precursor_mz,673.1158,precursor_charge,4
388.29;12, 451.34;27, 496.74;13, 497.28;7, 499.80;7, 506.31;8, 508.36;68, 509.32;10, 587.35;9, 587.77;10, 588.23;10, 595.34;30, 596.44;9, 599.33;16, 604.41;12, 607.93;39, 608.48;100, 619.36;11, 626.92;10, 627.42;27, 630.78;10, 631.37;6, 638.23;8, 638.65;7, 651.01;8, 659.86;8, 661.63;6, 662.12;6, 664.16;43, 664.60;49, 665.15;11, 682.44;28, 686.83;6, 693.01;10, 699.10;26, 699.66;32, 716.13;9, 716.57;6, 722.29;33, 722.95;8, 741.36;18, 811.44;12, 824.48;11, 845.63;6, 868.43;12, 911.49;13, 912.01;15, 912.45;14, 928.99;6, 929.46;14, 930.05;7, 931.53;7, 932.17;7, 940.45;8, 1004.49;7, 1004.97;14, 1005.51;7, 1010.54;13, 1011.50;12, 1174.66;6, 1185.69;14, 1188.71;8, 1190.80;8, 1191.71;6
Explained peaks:
608.48 → b13^3
508.36 → y2
595.34 → y3
682.44 → y4
451.34 → y1
1010.54 → b9
911.49 → b8
496.74 → b9-H2O^2
811.44 → y5
868.43 → y6
824.48 → b7
630.78 → b11^2
509.32 → y2+i
596.44 → y3+i
587.35 → b10^2
651.01 → y7^2
1004.49 → b15^2
Candidate peptides:
* (+42.01)-AC(+57.02)ARPLISVYSEK(+304.21)GESSGK(+304.21) (confidence 0.99)
Elemental formula: C104[13C]14H195N27[15N]4O37S
Monoisotopic mass: 2688.4402 Da
Precursor error: -2.3 ppm
Explained intensity: 38%
Cleavages seen: 12 of 18
Species: Homo sapiens
Order not shown by the fragments: A1-I7

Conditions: Biological source: Homo sapiens. Sample conditions: material: cultured cells; mixed conditions: mesothelioma patient-derived cell lines 7T, 8T, 13T and healthy primary control cells. Proteolysis was carried out with trypsin. Fragmentation by CID; spectra measured on Orbitrap Fusion Lumos. Fragment tolerance: 0.5 m/z.